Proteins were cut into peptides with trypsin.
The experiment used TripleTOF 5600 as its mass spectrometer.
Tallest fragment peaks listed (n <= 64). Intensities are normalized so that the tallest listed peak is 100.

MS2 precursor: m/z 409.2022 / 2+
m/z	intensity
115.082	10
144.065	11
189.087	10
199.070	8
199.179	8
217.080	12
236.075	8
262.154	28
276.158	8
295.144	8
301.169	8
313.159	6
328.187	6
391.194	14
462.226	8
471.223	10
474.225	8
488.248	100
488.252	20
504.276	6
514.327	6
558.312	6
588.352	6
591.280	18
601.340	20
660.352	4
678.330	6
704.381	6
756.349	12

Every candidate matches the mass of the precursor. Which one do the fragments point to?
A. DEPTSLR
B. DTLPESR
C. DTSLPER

DTLPESR, candidate B.

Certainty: very likely, 95%
Marked peaks: 189.087 a2, 199.070 b2-H2O, 217.080 b2, 262.154 y2, 301.169 y5^2, 391.194 y3, 471.223 y4-NH3, 488.248 y4, 601.340 y5